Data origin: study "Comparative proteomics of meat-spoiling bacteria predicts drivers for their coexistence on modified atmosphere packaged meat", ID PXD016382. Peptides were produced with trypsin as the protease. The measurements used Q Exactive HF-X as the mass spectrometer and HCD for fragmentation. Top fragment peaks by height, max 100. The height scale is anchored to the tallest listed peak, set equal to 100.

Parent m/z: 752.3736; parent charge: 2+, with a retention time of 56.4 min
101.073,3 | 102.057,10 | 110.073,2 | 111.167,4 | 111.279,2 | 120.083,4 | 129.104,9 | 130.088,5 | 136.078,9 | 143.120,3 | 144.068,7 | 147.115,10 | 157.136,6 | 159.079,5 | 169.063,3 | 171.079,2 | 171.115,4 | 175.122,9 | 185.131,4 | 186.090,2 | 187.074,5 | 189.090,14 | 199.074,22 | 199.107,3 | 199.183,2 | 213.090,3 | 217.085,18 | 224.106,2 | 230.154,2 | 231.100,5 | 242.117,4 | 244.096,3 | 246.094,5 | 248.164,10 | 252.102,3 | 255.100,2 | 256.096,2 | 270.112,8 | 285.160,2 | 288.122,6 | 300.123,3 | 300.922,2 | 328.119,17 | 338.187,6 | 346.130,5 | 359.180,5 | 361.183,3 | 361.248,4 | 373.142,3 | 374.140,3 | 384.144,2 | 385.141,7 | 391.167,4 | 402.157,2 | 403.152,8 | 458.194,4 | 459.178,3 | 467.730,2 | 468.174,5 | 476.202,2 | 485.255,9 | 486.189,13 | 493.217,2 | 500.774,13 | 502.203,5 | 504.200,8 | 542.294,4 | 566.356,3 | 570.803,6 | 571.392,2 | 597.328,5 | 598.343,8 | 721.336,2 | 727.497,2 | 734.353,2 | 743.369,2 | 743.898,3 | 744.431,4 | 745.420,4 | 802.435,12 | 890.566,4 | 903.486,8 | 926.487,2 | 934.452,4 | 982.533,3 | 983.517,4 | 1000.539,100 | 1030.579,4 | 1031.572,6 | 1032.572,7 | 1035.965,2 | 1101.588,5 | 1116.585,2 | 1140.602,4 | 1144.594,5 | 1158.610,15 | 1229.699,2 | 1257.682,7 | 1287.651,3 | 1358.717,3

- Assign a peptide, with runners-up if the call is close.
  {"DTEGTPTGFLFYR": 0.99}

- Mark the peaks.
  - 102.057: immonium E
- 120.083: immonium F
- 136.078: immonium Y
- 159.079: int. GT
- 169.063: int. EG-18
- 175.122: y1
- 187.074: int. EG
- 189.090: a2
- 199.074: b2-18
- 213.090: int. TE-18
- 217.085: b2
- 231.100: int. TE
- 270.112: int. TEG-18
- 288.122: int. TEG
- 328.119: b3-18
- 338.187: y2
- 346.130: b3
- 385.141: b4-18
- 403.152: b4
- 476.202: a5
- 485.255: y3
- 486.189: b5-18
- 500.774: y8(2+)
- 504.200: b5
- 542.294: y9-18(2+)
- 570.803: y10-18(2+)
- 598.343: y4
- 743.369: precursor-18(2+)
- 745.420: y5
- 802.435: y6
- 903.486: y7
- 982.533: y8-18
- 983.517: y8-17
- 1000.539: y8
- 1101.588: y9
- 1140.602: y10-18
- 1158.610: y10
- 1287.651: y11

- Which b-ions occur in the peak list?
  b2, b3, b4 and b5.

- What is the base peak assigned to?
  The peak at m/z 1000.539 comes from y8, that is, the last 8 residues (PTGFLFYR), charge 1+.